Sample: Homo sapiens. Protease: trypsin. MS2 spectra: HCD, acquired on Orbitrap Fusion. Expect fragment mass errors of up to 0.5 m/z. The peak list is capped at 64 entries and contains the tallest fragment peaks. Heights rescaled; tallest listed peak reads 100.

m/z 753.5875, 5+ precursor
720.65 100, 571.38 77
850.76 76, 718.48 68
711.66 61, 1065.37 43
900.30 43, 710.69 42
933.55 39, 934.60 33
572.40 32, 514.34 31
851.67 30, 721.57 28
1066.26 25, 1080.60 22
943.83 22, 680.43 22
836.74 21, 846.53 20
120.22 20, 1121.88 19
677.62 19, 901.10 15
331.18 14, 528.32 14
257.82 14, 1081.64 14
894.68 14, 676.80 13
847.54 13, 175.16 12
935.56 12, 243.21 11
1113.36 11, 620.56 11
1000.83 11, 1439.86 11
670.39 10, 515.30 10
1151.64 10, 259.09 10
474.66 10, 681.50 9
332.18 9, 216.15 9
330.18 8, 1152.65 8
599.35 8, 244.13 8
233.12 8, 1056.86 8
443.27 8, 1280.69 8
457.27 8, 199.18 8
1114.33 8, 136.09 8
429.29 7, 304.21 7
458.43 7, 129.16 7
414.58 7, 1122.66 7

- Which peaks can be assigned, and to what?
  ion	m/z
y1	175.16
y2	304.21
y4	514.34
y4(2+)	257.82
y5	571.38
y6	718.48
y7	846.53
y8	933.55
y9	1080.60
y10	1151.64
y11	1280.69
b4	457.27
b5	528.32
b6	599.35
b7	670.39
b12(2+)	620.56
b13(2+)	676.80
b14	1439.86
b14(2+)	720.65
b16(2+)	850.76
b17(2+)	900.30
b18(2+)	943.83
b19(2+)	1000.83
b20(3+)	710.69
b21(2+)	1121.88
a4	429.29
b20(2+) or b29(3+)	1065.37
Imm-F	120.22
Imm-Y	136.09
y4 13C	515.30
y5 13C	572.40
y7 13C	847.54
y9 13C	1081.64
y10 13C	1152.65

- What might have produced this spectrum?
  FATHAAALSVRNLSPYVSNELLEEAFSQFGPIER [99%]